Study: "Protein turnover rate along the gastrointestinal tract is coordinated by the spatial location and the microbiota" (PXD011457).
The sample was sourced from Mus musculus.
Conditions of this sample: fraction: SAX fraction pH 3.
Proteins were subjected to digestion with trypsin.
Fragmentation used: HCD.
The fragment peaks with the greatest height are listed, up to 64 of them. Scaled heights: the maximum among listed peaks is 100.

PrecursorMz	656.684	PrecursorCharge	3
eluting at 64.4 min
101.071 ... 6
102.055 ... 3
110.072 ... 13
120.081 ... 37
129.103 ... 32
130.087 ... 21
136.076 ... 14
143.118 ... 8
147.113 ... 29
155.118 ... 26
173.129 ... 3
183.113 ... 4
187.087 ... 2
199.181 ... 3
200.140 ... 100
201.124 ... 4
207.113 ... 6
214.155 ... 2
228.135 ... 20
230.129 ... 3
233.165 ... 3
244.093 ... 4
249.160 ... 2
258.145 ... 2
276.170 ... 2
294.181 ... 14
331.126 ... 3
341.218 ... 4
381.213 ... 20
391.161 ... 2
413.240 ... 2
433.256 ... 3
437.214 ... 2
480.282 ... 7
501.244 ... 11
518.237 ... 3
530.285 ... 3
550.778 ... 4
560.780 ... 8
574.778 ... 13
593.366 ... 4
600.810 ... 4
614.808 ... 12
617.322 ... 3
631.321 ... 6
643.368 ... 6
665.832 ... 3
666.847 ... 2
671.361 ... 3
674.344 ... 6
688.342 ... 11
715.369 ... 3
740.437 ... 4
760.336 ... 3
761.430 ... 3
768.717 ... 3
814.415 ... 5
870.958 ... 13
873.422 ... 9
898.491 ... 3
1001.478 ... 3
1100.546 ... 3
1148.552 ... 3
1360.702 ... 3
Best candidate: [Carbamidomethyl]-GILYRTHSDQFLVSFK (prob. 0.70)
Precursor neutral mass: 1967.030 Da
Fragment annotation:
- 101.071: imm(Q)
- 110.072: imm(H)
- 120.081: imm(F)
- 129.103: y1-H2O
- 130.087: y1-NH3
- 136.076: imm(Y)
- 147.113: y1
- 200.140: a2
- 228.135: b2
- 244.093: int(DQ)
- 276.170: y2-H2O
- 294.181: y2
- 331.126: int(SDQ)
- 341.218: b3
- 381.213: y3
- 391.161: int(DQF)
- 433.256: int(LYR)
- 480.282: y4
- 550.778: b9++
- 593.366: y5
- 614.808: b10++
- 688.342: b11++
- 740.437: y6
- 761.430: b6
- 814.415: y13++
- 870.958: y14++
- 898.491: b7
- 1100.546: b9